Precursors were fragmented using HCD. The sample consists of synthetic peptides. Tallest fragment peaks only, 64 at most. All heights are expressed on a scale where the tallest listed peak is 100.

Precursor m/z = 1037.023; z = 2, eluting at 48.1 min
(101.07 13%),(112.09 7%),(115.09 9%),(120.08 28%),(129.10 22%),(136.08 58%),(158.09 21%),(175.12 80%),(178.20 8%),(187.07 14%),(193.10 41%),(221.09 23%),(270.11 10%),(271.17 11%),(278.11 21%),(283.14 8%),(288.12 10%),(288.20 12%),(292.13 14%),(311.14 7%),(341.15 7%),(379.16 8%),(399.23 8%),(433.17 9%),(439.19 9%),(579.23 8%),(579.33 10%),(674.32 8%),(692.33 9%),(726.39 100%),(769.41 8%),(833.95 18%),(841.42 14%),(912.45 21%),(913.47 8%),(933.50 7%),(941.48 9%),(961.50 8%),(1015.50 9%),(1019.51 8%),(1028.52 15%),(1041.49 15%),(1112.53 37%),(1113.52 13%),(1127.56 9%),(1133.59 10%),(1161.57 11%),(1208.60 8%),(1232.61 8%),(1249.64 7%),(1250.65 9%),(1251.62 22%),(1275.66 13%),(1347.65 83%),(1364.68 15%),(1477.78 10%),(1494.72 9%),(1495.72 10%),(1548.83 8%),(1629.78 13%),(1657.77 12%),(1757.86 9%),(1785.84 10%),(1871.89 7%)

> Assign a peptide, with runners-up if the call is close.
GYGETALLRAEADFYQIR
Confidence in the match: 99%

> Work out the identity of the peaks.
ion	m/z
immonium Q	101.07
immonium R-NH3	112.09
immonium F	120.08
immonium Y	136.08
y1-NH3+	158.09
y1+	175.12
internal-GE	187.07
a2+	193.10
b2+	221.09
internal-GET-H2O	270.11
y2-NH3+	271.17
b3+	278.11
internal-FY-CO	283.14
internal-GET	288.12
y2+	288.20
internal-YQ	292.13
internal-FY	311.14
y3-NH3+	399.23
internal-FYQ	439.19
b6+	579.23
y4+	579.33
b13++	674.32
b7+	692.33
y5+	726.39
y14++	833.95
y6+	841.42
y7+	912.45
b9+	961.50
b10-NH3+	1015.50
parent-NH3++	1028.52
y8+	1041.49
y9+	1112.53
a11+	1133.59
b11+	1161.57
b12+	1232.61
y10-H2O+	1250.65
y10-NH3+	1251.62
b13+	1347.65
y11-NH3+	1364.68
y12-NH3+	1477.78
b14+	1494.72
b14+ isotope	1495.72
y13-NH3+	1548.83
a15+	1629.78
b15+	1657.77
b16+	1785.84